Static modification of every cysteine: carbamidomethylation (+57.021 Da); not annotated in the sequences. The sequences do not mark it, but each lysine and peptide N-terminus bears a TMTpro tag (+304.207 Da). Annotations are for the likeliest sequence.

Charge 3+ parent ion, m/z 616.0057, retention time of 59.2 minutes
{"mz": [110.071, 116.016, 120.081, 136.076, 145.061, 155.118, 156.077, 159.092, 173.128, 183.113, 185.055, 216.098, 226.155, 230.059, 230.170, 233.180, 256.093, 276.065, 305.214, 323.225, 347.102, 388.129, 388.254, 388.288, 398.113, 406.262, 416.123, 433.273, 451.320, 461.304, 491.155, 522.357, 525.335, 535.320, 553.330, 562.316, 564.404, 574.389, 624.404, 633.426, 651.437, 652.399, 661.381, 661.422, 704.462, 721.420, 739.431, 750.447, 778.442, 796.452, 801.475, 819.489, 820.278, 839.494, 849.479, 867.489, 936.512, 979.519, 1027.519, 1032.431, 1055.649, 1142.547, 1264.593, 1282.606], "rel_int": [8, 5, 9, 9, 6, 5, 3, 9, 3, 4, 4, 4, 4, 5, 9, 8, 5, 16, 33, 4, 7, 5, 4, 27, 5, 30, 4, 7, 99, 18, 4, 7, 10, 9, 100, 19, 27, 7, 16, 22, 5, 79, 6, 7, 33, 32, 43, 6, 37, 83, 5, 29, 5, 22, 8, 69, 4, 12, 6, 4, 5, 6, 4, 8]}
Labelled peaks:
m/z 120.081: imm(F)
m/z 145.061: int SG
m/z 155.118: int S[Dehydrated]I-28
m/z 183.113: int S[Dehydrated]I
m/z 216.098: int SGA
m/z 256.093: int DAS[Dehydrated]
m/z 276.065: int CD
m/z 305.214: whole tag
m/z 347.102: int ACD
m/z 406.262: b1
m/z 416.123: int CDAS[Dehydrated]
m/z 451.320: y1
m/z 525.335: a2
m/z 535.320: b2-18
m/z 553.330: b2
m/z 564.404: y2
m/z 624.404: a3
m/z 633.426: y3
m/z 652.399: b3
m/z 704.462: y4
m/z 721.420: b4-18
m/z 739.431: b4
m/z 778.442: b5-18
m/z 796.452: b5
m/z 801.475: y5-18
m/z 819.489: y5
m/z 839.494: a6
m/z 849.479: b6-18
m/z 867.489: b6
m/z 979.519: y6
m/z 1027.519: b7
m/z 1142.547: b8
m/z 1264.593: b10-18
m/z 1282.606: b10
Leading candidate: TFVSGACDAS[Dehydrated]IK (90%)
Modified residues: dehydration on S10; Theoretical neutral mass: 1844.9952 Da; Intensity explained: 80%; Bond coverage: 11 of 11; Residues whose order the peaks leave open: none

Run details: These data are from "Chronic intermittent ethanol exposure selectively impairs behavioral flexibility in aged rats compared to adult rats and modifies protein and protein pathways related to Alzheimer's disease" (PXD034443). Taxon: Rattus norvegicus. Sample details: material: hippocampus; time: aged (70 weeks old at start); tmt mix: ethanol gavage and water gavage rats; fraction: 7. Cleavage enzyme: trypsin. Measured on Q Exactive HF.